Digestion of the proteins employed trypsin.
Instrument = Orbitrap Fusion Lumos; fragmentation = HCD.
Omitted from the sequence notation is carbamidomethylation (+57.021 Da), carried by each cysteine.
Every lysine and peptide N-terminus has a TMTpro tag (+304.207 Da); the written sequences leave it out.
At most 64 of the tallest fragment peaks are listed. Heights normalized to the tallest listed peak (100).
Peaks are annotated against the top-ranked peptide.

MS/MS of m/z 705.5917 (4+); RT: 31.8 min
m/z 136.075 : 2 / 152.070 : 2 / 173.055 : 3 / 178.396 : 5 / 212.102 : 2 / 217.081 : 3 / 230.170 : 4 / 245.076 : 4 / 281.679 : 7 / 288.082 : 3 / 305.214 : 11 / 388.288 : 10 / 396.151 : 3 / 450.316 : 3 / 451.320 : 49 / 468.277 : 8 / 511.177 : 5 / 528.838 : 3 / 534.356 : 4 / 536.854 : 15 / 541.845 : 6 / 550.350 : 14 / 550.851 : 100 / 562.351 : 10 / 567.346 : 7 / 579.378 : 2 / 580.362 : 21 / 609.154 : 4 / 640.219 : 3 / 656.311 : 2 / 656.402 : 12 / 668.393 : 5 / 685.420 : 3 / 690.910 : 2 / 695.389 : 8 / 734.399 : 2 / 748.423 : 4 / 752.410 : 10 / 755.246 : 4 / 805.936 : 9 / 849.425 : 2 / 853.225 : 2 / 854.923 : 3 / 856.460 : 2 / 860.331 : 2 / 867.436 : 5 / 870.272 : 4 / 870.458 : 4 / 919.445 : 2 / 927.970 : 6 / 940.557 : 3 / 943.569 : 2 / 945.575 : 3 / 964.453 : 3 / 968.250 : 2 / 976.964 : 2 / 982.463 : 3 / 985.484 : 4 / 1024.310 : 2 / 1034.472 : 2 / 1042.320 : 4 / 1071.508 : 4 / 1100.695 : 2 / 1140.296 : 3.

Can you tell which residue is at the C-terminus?
K = lysine.

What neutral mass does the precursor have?
With 1.00728 as the proton mass, (m/z − 1.00728) × 4 = 2818.338 Da.

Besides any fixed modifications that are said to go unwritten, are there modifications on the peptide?
Yes, record phosphorylation on S7.

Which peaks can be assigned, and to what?
imm(Y) (136.075); DG internal (173.055); PN internal (212.102); DE-CO internal (217.081); DE internal (245.076); y2-H2O 2+ (281.679); DDG internal (288.082); intact tag (305.214); y1 (451.320); b1 (468.277); TK internal (534.356); b4-H2O 2+ (541.845); b4 2+ (550.851); y2-H2O (562.351); b2 (567.346); y2 (580.362); PNS[+79.9663]DD internal (609.154); b6 2+ (656.402); b3 (668.393); b7-H3PO4 2+ (690.910); y3 (695.389); y4-H2O (734.399); b8-H3PO4 2+ (748.423); y4 (752.410); b9-H3PO4 2+ (805.936); y5-H2O (849.425); b9 2+ (854.923); y12 2+ (860.331); y5 (867.436); b10-H3PO4 2+ (870.458); b10 2+ (919.445); b11-H3PO4 2+ (927.970); y6-H2O (964.453); b11 2+ (976.964); y6 (982.463); b12-H3PO4 2+ (985.484); b12 2+ (1034.472); b14-H3PO4 2+ (1071.508); b4 (1100.695)

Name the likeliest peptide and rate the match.
YVTKPNS[+79.9663]DDEDDGDEK
How sure: firm, 99%

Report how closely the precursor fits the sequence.
m/z calculated: 705.5915. Resulting error: +0.3 ppm.

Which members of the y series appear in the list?
y1, y2, y3, y4, y5, y6 and y12.

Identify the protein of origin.
Ubiquitin carboxyl-terminal hydrolase 11 (USP11, P51784), residues 642 to 657.